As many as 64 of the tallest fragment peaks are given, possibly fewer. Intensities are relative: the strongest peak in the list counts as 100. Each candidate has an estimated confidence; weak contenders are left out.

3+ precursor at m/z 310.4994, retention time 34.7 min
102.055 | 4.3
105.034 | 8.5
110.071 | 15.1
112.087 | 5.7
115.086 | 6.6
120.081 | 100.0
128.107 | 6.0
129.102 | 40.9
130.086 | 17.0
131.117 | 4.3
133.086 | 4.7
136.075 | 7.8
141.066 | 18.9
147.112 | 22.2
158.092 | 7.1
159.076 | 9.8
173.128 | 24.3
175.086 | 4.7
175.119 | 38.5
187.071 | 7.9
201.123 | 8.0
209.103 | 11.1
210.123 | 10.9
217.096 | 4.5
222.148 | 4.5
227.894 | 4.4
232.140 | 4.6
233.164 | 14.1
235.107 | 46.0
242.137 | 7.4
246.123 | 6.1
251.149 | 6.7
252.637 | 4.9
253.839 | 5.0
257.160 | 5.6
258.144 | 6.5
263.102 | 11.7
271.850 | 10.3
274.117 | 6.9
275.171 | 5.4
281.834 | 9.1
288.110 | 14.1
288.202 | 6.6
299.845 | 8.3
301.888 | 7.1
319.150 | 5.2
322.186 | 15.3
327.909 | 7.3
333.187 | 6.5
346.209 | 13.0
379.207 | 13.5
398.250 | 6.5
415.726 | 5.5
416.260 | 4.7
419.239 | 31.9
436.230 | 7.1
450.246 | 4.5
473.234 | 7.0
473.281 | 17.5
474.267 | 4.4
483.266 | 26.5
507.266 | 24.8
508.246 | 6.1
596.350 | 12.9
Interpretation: ADFLHAQK
Certainty: near certain, 99%
Competing matches: none found
Modifications: none; Chemical formula: C42H64N12O12; Mass error: -0.3 ppm; Share of listed intensity explained: 39%; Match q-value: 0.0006; Order not fixed by the main ion series: A1-D2
Identified fragments:
102.055 | 4.3 <unassigned>
105.034 | 8.5 <unassigned>
110.071 | 15.1 <immonium H>
112.087 | 5.7 <unassigned>
115.086 | 6.6 <unassigned>
120.081 | 100.0 <immonium F>
128.107 | 6.0 <unassigned>
129.102 | 40.9 <y1-H2O>
130.086 | 17.0 <y1-NH3>
131.117 | 4.3 <unassigned>
133.086 | 4.7 <unassigned>
136.075 | 7.8 <unassigned>
141.066 | 18.9 <unassigned>
147.112 | 22.2 <y1>
158.092 | 7.1 <unassigned>
159.076 | 9.8 <a2>
173.128 | 24.3 <unassigned>
175.086 | 4.7 <unassigned>
175.119 | 38.5 <unassigned>
187.071 | 7.9 <b2>
201.123 | 8.0 <unassigned>
209.103 | 11.1 <unassigned>
210.123 | 10.9 <unassigned>
217.096 | 4.5 <unassigned>
222.148 | 4.5 <unassigned>
227.894 | 4.4 <unassigned>
232.140 | 4.6 <unassigned>
233.164 | 14.1 <unassigned>
235.107 | 46.0 <unassigned>
242.137 | 7.4 <y4^2>
246.123 | 6.1 <unassigned>
251.149 | 6.7 <unassigned>
252.637 | 4.9 <unassigned>
253.839 | 5.0 <unassigned>
257.160 | 5.6 <y2-H2O>
258.144 | 6.5 <y2-NH3>
263.102 | 11.7 <unassigned>
271.850 | 10.3 <unassigned>
274.117 | 6.9 <unassigned>
275.171 | 5.4 <y2>
281.834 | 9.1 <unassigned>
288.110 | 14.1 <unassigned>
288.202 | 6.6 <unassigned>
299.845 | 8.3 <unassigned>
301.888 | 7.1 <unassigned>
319.150 | 5.2 <unassigned>
322.186 | 15.3 <LHA internal>
327.909 | 7.3 <unassigned>
333.187 | 6.5 <unassigned>
346.209 | 13.0 <y3>
379.207 | 13.5 <unassigned>
398.250 | 6.5 <unassigned>
415.726 | 5.5 <unassigned>
416.260 | 4.7 <unassigned>
419.239 | 31.9 <unassigned>
436.230 | 7.1 <unassigned>
450.246 | 4.5 <LHAQ internal>
473.234 | 7.0 <unassigned>
473.281 | 17.5 <unassigned>
474.267 | 4.4 <unassigned>
483.266 | 26.5 <y4>
507.266 | 24.8 <unassigned>
508.246 | 6.1 <unassigned>
596.350 | 12.9 <y5>

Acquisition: Cleavage enzyme: trypsin. The mass spectrometer was Q Exactive HF.